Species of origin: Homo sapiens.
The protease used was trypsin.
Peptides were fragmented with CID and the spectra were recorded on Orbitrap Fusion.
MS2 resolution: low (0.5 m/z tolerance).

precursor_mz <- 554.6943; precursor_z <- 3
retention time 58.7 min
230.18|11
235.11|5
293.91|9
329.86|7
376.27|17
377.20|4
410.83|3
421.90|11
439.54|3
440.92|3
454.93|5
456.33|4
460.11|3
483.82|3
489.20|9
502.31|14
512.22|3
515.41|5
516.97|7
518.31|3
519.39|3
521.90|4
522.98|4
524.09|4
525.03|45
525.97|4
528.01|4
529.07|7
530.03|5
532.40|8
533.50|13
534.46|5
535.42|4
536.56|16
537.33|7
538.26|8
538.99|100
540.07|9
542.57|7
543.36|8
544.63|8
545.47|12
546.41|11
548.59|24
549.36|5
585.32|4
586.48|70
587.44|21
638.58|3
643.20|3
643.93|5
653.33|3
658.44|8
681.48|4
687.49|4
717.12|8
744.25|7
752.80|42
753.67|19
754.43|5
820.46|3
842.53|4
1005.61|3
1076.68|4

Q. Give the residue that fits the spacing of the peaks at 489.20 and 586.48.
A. The gap comes to 97.28. The residue that fits is proline (P), residue mass 97.05.

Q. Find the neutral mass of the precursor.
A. With 1.00728 as the proton mass, (m/z − 1.00728) × 3 = 1661.061 Da.

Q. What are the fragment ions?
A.
m/z 293.91: y3²⁺
m/z 376.27: y1
m/z 377.20: y1 iso1
m/z 410.83: y5²⁺
m/z 421.90: b4²⁺
m/z 489.20: y2
m/z 538.99: b6²⁺
m/z 586.48: y3
m/z 643.93: b8²⁺
m/z 658.44: b2
m/z 681.48: y8²⁺
m/z 820.46: y5
m/z 842.53: b4
m/z 1076.68: b6

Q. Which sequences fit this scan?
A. [+229.1629]-AK[+229.1629]PSPHPIK[+229.1629]
Chance of being right: 0.99

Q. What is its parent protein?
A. MYND-type zinc finger-containing chromatin reader ZMYND8 (ZMYND8, Q9ULU4), residues 679 to 687.

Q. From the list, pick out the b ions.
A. b2, b4, b6 and b8.

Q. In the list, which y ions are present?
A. y1, y2, y3, y5 and y8.

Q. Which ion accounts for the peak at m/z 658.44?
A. Peak m/z 658.44 -> b2: the first 2 residues (AK), charge 1+.